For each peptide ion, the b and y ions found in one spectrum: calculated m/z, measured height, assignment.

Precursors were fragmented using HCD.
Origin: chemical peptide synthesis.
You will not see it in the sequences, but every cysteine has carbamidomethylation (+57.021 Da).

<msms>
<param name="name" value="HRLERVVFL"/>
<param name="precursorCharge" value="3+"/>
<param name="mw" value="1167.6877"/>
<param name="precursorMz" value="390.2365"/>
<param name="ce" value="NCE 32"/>
<mz>132.1019 147.5873 279.1703 294.1673 346.7012 396.2354 438.2711 445.7696 516.3217 519.3038 536.2939 791.4635 890.5319</mz>
<rel>25 2 6 4 100 54 1 76 3 20 5 2 3</rel>
<annotation>"y1" "b2^2" "y2" "b2" "b5^2" "b6^2" "y7^2" "b7^2" "y8^2" "b8^2" "b4" "b6" "b7"</annotation>
</msms>

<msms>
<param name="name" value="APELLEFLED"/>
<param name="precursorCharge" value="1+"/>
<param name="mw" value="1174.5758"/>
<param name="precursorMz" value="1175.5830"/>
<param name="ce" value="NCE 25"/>
<mz>169.0972 263.0874 298.1397 411.2238 523.2399 524.3079 652.2825 653.3505 765.3665 800.4189 878.4506 913.5029 1042.5455 1104.5459</mz>
<rel>2 2 8 22 4 43 5 82 7 100 6 95 67 3</rel>
<annotation>"b2" "y2" "b3" "b4" "y4" "b5" "y5" "b6" "y6" "b7" "y7" "b8" "b9" "y9"</annotation>
</msms>

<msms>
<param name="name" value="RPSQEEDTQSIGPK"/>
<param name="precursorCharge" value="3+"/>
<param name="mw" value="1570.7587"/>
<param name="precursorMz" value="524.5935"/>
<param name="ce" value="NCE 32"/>
<mz>147.1128 235.1295 244.1656 254.1611 299.6508 301.1870 315.1845 341.1932 364.1721 365.7083 414.2711 421.6856 469.2518 472.2094 501.3031 536.2387 579.7547 598.2944 629.3617 727.3369 730.4094 842.3639 845.4363 943.4116 974.4789 1071.4701 1103.5215 1158.5022</mz>
<rel>10 3 22 79 7 85 3 23 9 7 20 7 74 18 80 2 3 100 52 36 47 43 68 8 16 2 6 3</rel>
<annotation>"y1" "b4^2" "y2" "b2" "b5^2" "y3" "y6^2" "b3" "b6^2" "y7^2" "y4" "b7^2" "b4" "b8^2" "y5" "b9^2" "b10^2" "b5" "y6" "b6" "y7" "b7" "y8" "b8" "y9" "b9" "y10" "b10"</annotation>
</msms>

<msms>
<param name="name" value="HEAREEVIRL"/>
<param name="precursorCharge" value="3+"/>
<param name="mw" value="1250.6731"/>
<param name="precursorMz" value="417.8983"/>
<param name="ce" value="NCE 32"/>
<mz>132.1019 247.6271 267.1088 288.2030 312.1484 338.1459 376.6697 401.2871 426.2039 457.7745 482.7460 493.2931 500.3555 557.8144 629.3981 752.3322 758.4407 851.4006</mz>
<rel>6 6 15 8 2 2 12 13 10 1 2 50 14 100 10 4 10 5</rel>
<annotation>"y1" "b4^2" "b2" "y2" "b5^2" "b3" "b6^2" "y3" "b7^2" "y7^2" "b8^2" "y8^2" "y4" "y9^2" "y5" "b6" "y6" "b7"</annotation>
</msms>

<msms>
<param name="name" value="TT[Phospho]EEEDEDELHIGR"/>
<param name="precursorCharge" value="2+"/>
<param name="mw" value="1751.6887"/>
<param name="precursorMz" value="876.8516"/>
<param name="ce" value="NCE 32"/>
<mz>175.1190 232.1404 345.2245 482.2834 595.3674 606.7782 671.2995 724.4100 735.8208 839.4370 968.4796 1083.5065 1212.5491 1341.5917 1470.6343</mz>
<rel>29 100 61 100 44 9 11 53 13 56 67 87 70 52 11</rel>
<annotation>"y1" "y2" "y3" "y4" "y5" "y10^2" "y11^2" "y6" "y12^2" "y7" "y8" "y9" "y10" "y11" "y12"</annotation>
</msms>

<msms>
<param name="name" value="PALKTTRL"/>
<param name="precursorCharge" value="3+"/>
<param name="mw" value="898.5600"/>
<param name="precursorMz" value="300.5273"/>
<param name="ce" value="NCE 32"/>
<mz>132.1019 169.0972 282.1812 288.2030 309.7003 366.2423 389.2507 490.2984 618.3933 731.4774</mz>
<rel>2 55 9 14 6 3 54 100 64 5</rel>
<annotation>"y1" "b2" "b3" "y2" "y5^2" "y6^2" "y3" "y4" "y5" "y6"</annotation>
</msms>

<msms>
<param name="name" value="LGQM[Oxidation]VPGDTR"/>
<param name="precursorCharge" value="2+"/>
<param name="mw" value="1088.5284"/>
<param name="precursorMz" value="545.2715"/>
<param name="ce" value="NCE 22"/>
<mz>276.1666 299.1714 446.2068 460.2187 488.7295 545.2678 644.3362 791.3716 814.3763</mz>
<rel>4 1 2 4 2 100 2 2 2</rel>
<annotation>"y2" "b3" "b4" "y8^2" "y9^2" "y5" "y6" "y7" "b8"</annotation>
</msms>

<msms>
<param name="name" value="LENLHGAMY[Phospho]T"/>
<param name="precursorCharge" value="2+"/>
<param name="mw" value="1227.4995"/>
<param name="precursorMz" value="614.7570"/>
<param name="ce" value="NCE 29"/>
<mz>120.0655 243.1339 363.0952 555.2279 735.3784 759.2532 866.4189 986.3801 1109.4486 1115.4227</mz>
<rel>23 25 45 7 43 8 100 31 29 9</rel>
<annotation>"y1" "b2" "y2" "b9^2" "b7" "y6" "b8" "y8" "b9" "y9"</annotation>
</msms>